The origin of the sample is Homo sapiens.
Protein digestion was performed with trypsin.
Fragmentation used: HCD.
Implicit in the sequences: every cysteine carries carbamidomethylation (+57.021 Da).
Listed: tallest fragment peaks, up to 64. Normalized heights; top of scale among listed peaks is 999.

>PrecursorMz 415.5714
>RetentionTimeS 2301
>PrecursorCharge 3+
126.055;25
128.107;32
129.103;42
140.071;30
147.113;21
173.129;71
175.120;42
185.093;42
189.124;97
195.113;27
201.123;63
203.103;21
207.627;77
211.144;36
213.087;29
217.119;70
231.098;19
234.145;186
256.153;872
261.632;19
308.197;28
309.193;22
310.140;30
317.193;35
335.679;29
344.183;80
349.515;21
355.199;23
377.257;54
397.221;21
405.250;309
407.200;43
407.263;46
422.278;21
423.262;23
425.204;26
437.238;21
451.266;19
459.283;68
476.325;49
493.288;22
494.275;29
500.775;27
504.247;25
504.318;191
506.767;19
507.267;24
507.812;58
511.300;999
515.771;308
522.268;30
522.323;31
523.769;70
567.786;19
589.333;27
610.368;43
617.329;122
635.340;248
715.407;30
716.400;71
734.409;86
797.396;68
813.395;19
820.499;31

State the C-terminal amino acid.
Arginine, R.

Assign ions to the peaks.
175.120 is y1 | 195.113 is internal PP | 203.103 is a2 | 207.627 is y4^2 | 211.144 is internal PL | 213.087 is b2-H2O | 231.098 is b2 | 256.153 is y5^2 | 308.197 is internal PPL | 310.140 is b3-H2O | 317.193 is y3 | 397.221 is y4-NH3 | 405.250 is internal PPPL | 407.263 is internal PPLV | 425.204 is b4 | 459.283 is y9^2 | 494.275 is y5-NH3 | 504.247 is b5-H2O | 504.318 is internal PPPLV | 507.812 is y10^2 | 511.300 is y5 | 610.368 is y6 | 617.329 is b6-H2O | 635.340 is b6 | 716.400 is b7-H2O | 734.409 is b7 | 820.499 is y8

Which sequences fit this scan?
ETPPPLVPPAAR, probability 99%